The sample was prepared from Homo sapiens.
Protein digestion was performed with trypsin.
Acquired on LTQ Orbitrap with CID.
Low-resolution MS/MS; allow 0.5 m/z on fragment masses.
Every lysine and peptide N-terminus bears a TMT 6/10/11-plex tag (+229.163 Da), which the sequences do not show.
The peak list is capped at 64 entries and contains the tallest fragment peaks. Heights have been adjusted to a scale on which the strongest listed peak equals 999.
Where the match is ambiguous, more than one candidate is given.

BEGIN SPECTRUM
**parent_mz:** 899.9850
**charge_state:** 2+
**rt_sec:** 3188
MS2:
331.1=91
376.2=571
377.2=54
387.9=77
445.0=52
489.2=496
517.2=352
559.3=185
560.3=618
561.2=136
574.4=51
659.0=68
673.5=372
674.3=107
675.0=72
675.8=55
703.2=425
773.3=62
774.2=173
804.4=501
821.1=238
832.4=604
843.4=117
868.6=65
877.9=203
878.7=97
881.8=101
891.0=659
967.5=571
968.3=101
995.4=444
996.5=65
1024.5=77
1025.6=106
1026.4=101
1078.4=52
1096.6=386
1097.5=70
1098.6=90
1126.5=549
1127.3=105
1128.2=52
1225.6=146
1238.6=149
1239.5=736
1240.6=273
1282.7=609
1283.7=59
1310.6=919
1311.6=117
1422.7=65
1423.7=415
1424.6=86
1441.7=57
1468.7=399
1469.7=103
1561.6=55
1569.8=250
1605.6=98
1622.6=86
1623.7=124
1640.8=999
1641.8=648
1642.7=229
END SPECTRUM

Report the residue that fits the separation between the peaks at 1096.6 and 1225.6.
The distance between the peaks is 129.0, which fits the residue mass of glutamate (E), 129.0.

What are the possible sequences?
TGEGEEYMLALK
Conf.: high, 99%

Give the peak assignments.
376.2 is y1, 560.3 is y3, 673.5 is y4, 804.4 is y5, 967.5 is y6, 1096.6 is y7, 1225.6 is y8, 1282.7 is y9, 1468.7 is y11, 331.1 is b1, 517.2 is b3, 574.4 is b4, 703.2 is b5, 832.4 is b6, 995.4 is b7, 1126.5 is b8, 1239.5 is b9, 1310.6 is b10, 1423.7 is b11, 489.2 is a3 or y2, 891.0 is prec-18^2, 377.2 is y1+i, 561.2 is y3+i, 674.3 is y4+i, 968.3 is y6+i, 996.5 is b7+i, 1097.5 is y7+i, 1240.6 is b9+i, 1283.7 is y9+i, 1311.6 is b10+i, 1424.6 is b11+i, 1469.7 is y11+i

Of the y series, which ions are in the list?
y1, y3, y4, y5, y6, y7, y8, y9 and y11.